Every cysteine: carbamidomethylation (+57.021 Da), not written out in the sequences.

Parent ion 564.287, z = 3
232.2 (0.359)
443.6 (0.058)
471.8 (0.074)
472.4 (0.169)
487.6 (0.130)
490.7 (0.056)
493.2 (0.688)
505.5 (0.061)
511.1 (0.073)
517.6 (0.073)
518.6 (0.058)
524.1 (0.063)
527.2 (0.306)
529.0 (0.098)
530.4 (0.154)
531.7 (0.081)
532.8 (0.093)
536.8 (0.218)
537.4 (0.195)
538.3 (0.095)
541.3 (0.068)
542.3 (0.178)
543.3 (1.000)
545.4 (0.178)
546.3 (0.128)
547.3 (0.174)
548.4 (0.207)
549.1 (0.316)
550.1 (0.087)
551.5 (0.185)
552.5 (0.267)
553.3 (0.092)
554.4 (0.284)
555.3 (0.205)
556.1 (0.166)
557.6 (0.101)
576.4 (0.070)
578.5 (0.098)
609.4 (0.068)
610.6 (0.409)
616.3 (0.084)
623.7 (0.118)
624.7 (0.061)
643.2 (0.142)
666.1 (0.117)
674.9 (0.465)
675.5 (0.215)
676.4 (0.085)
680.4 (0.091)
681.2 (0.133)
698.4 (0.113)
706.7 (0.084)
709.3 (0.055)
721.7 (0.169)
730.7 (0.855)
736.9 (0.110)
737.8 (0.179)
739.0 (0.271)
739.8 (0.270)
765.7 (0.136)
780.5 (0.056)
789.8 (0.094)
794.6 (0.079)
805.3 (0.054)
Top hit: LTKEFSVYM[+15.9949]TKDGR
Conf.: 0.99
Modifications: oxidation on M9
Molecular formula: C74H119N19O24S
Monoisotopic mass: 1689.8396 Da
Bonds covered: 8 of 13
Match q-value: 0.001
Neutral mass: 1689.839 Da
Residues whose order the peaks leave open: S6-V7, Y8-M9, T10-D12, G13-R14
Ion assignments:
232.2 (0.359) [y2]
443.6 (0.058) [?]
471.8 (0.074) [?]
472.4 (0.169) [b4]
487.6 (0.130) [?]
490.7 (0.056) [?]
493.2 (0.688) [y8^2+ or y12^3+]
505.5 (0.061) [?]
511.1 (0.073) [?]
517.6 (0.073) [?]
518.6 (0.058) [?]
524.1 (0.063) [?]
527.2 (0.306) [?]
529.0 (0.098) [?]
530.4 (0.154) [?]
531.7 (0.081) [?]
532.8 (0.093) [?]
536.8 (0.218) [y9^2+]
537.4 (0.195) [?]
538.3 (0.095) [?]
541.3 (0.068) [?]
542.3 (0.178) [?]
543.3 (1.000) [?]
545.4 (0.178) [?]
546.3 (0.128) [?]
547.3 (0.174) [?]
548.4 (0.207) [?]
549.1 (0.316) [?]
550.1 (0.087) [?]
551.5 (0.185) [?]
552.5 (0.267) [?]
553.3 (0.092) [?]
554.4 (0.284) [?]
555.3 (0.205) [?]
556.1 (0.166) [?]
557.6 (0.101) [?]
576.4 (0.070) [y5]
578.5 (0.098) [?]
609.4 (0.068) [?]
610.6 (0.409) [y10^2+]
616.3 (0.084) [?]
623.7 (0.118) [?]
624.7 (0.061) [?]
643.2 (0.142) [?]
666.1 (0.117) [?]
674.9 (0.465) [y11^2+]
675.5 (0.215) [?]
676.4 (0.085) [?]
680.4 (0.091) [?]
681.2 (0.133) [?]
698.4 (0.113) [?]
706.7 (0.084) [?]
709.3 (0.055) [?]
721.7 (0.169) [?]
730.7 (0.855) [b12^2+]
736.9 (0.110) [?]
737.8 (0.179) [?]
739.0 (0.271) [y12^2+]
739.8 (0.270) [?]
765.7 (0.136) [?]
780.5 (0.056) [y13-H2O^2+]
789.8 (0.094) [y13^2+]
794.6 (0.079) [?]
805.3 (0.054) [b7]

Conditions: Organism(s): Mus musculus. The sample: run type: fraction series; material: bone marrow-derived macrophage conditioned medium; medium: serum-free medium; time: 24 hours culture; extract: SDS-PAGE gel slices, in-gel trypsin digest. The proteins were cleaved with trypsin. Instrument = LTQ Orbitrap. Fragment masses are of low resolution, good to about 0.5 m/z.